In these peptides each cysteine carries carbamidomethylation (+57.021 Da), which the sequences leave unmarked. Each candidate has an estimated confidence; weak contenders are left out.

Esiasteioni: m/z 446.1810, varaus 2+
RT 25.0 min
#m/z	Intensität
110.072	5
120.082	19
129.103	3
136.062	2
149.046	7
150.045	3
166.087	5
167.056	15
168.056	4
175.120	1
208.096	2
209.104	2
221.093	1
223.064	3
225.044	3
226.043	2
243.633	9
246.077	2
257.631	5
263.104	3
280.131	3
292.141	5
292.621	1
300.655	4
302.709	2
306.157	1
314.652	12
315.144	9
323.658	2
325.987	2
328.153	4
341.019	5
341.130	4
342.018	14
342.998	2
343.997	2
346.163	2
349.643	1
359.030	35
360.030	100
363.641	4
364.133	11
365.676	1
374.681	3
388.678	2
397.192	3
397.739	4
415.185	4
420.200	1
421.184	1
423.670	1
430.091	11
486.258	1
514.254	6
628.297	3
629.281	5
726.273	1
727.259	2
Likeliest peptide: HAHS(+79.97)VNF
Probability correct: 99%
Chemical formula: C36H51N12O13P | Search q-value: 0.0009 | Protein match: PDZ and LIM domain protein 5 (PDLIM5, Q96HC4) | Location: 590-596 | Stretches of unproven order: H1-A2, S4-V5
Matched peaks:
120.082 → imm. F
314.652 → b6-H3PO4^2
514.254 → b5-H3PO4
166.087 → y1
257.631 → b5-H3PO4^2
110.072 → imm. H
328.153 → b3-H2O
415.185 → b4-H3PO4
363.641 → b6^2
280.131 → y2
628.297 → b6-H3PO4
263.104 → y2-NH3
397.192 → prec-H3PO4^2
209.104 → b2
208.096 → b4-H3PO4^2
346.163 → b3
726.273 → b6

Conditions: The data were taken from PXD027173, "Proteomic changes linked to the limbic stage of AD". Organism of origin: Homo sapiens. The sample: material: brain tissue, perirhinal cortex; clinical group: Alzheimer's disease (Braak stage III-IV); extract: Fe(III)-IMAC phosphopeptide enrichment. Cleaved with trypsin. Data were collected with HCD fragmentation on Q Exactive HF.